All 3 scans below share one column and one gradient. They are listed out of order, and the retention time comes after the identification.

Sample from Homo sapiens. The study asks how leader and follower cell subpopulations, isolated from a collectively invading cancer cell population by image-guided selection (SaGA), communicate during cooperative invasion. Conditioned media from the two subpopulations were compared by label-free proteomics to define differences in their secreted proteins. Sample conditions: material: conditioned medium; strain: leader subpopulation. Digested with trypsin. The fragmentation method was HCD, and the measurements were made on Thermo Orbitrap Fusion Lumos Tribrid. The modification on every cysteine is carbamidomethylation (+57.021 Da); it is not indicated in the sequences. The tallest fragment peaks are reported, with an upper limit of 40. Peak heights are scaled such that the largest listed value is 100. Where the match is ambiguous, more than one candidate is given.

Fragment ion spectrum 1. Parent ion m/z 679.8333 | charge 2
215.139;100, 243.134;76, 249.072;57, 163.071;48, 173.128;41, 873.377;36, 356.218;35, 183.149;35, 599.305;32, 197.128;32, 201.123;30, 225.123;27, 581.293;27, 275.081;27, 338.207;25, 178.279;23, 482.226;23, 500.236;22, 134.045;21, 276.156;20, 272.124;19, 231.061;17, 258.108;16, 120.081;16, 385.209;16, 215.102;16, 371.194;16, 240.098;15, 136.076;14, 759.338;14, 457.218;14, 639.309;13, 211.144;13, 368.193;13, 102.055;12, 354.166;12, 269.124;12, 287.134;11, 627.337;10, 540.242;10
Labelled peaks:
163.071  y2 +SG
276.156  y3 +I
243.134  b2 +EL
500.236  b4 +EQ
599.305  b5 +V
759.338  b6 +C
873.377  b7 +N
225.123  b2-H2O
354.166  b3-H2O
482.226  b4-H2O
581.293  b5-H2O
102.055  a1
215.139  a2
173.128  IS-CO internal
183.149  PI-CO internal
201.123  IS internal
211.144  PI internal
240.098  EQ-H2O internal
258.108  EQ internal
275.081  CN internal
371.194  LEQ internal
Peptide: ELEQVCNPIISG
P(correct): 99%
Other candidates: none in contention
Eluted at 35.8 min

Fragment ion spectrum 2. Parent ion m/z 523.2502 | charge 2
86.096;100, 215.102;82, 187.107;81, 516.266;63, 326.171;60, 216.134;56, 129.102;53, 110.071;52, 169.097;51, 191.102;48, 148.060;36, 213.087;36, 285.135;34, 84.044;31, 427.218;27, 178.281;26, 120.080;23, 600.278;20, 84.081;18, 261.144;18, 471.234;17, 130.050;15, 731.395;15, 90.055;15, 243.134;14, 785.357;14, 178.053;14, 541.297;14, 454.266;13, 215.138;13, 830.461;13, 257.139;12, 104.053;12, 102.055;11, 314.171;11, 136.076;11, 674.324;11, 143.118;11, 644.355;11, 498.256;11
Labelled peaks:
148.060  y1 +E
261.144  y2 +L
285.135  b2 +HF
471.234  b4 +SV
600.278  b5 +E
785.357  b7 +GQ
130.050  y1-H2O
243.134  y2-H2O
257.139  a2
84.044  imm. E-H2O
86.096  imm. L/I
102.055  imm. E
110.071  imm. H
120.080  imm. F
Peptide: HFSVEGQLE
P(correct): 99%
Other candidates: none in contention
Eluted at 18.0 min

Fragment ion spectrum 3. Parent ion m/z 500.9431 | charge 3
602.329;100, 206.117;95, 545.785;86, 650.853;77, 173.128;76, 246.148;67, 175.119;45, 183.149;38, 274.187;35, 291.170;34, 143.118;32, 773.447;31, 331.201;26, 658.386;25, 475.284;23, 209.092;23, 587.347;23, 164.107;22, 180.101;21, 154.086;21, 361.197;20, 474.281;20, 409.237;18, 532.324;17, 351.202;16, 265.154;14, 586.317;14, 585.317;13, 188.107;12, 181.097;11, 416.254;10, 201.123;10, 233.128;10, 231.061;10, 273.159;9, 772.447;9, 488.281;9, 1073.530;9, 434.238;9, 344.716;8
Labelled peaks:
175.119  y1 +R
532.324  y4 +PFL
344.716  y5++ +R
409.237  y6++ +E
545.785  y9++ +GSE
602.329  y10++ +L
650.853  y11++ +P
434.238  y11+++
201.123  b2 +SL
1073.530  y9-NH3
173.128  a2
Peptide: SLPLGSEERPFLR
P(correct): 99%
Other candidates: none in contention
Eluted at 28.5 min